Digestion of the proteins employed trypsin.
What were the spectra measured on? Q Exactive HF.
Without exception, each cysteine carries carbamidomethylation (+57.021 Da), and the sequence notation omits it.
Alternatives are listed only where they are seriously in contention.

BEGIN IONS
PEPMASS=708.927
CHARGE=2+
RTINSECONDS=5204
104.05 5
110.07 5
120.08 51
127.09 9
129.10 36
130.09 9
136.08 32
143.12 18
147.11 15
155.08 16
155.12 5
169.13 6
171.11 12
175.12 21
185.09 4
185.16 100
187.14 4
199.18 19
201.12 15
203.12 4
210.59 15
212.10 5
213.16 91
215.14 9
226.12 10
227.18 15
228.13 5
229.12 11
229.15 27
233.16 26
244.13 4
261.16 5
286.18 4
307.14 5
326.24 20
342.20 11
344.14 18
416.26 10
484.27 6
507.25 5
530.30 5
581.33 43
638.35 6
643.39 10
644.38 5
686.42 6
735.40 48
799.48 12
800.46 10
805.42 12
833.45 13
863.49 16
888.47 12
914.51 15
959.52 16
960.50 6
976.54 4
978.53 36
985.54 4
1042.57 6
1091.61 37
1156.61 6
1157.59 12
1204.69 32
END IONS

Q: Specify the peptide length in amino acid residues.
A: Length: 14 residues.

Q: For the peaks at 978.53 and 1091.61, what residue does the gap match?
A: The spacing comes out at 113.08. That corresponds to leucine or isoleucine (L/I), residue mass 113.08.

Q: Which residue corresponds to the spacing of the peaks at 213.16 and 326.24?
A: The gap amounts to 113.08; the matching residue is leucine or isoleucine (L/I) at residue mass 113.08.

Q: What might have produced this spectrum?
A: VIILDKPGPPTGPI [99%]

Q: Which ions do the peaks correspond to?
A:
ion	m/z
a2	185.16
b2	213.16
y8	735.40
y6	581.33
y11	1091.61
y10	978.53
y12	1204.69
y2	229.15
b3	326.24
II-28 internal	199.18
PG internal	155.08
LD-28 internal	201.12
II internal	227.18
LD internal	229.12
ILD internal	342.20
PG-28 internal	127.09
y7	638.35
PGPPTG internal	507.25
DK internal	244.13
y3	286.18

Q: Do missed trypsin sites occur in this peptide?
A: None present.